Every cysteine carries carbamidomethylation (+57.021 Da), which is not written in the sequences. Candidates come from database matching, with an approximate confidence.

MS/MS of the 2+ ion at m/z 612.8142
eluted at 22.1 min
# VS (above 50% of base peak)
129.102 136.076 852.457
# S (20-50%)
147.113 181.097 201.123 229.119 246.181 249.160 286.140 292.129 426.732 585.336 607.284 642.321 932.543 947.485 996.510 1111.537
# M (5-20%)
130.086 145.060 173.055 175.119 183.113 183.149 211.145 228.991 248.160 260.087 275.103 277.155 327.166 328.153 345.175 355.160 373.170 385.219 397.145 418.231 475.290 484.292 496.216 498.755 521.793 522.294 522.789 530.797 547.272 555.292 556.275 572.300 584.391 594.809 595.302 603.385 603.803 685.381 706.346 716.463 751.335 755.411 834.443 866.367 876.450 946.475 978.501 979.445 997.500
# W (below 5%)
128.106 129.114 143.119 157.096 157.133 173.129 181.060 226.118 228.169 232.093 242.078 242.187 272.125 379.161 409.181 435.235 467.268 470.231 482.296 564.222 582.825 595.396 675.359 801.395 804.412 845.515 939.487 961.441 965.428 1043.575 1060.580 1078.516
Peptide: LDGSPISHGDVK
Posterior probability: 99%
Formula: C52H85N15O19
Theoretical neutral mass: 1223.6146 Da
Mass error: -0.6 ppm
Explained intensity: 55%
Precursor neutral mass: 1223.614 Da
Residues whose order the peaks leave open: G9-D10
Assigned peaks:
ion	m/z
y1-H2O	129.102
y1-NH3	130.086
int(GS)	145.060
y1	147.113
int(DG)	173.055
int(PI-CO)	183.149
a2	201.123
int(PI)	211.145
y2-H2O	228.169
b2	229.119
int(DGS-H2O)	242.078
y2	246.181
int(DGS)	260.087
int(GDV)	272.125
b3	286.140
a4	345.175
b4-H2O	355.160
b4	373.170
int(SHGD)	397.145
int(HGDV)	409.181
y4	418.231
y8++	426.732
int(PISH)	435.235
y10++	498.755
y11-H2O++	547.272
y5	555.292
y11++	556.275
p-H2O++	603.803
int(PISHGD)	607.284
y6	642.321
y7	755.411
y8-H2O	834.443
y8	852.457
y9	939.487
b10-H2O	961.441
y10-H2O	978.501
b10	979.445
y10	996.510
b11	1078.516
y11	1111.537

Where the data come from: The sample: organism: Metallosphaera javensis and Candidatus Micrarchaeota ARM-1; material: whole cells; treatment: co-culture with symbiont ARM-1. Proteolysis: trypsin. Data were collected with HCD fragmentation on Orbitrap Exploris 480.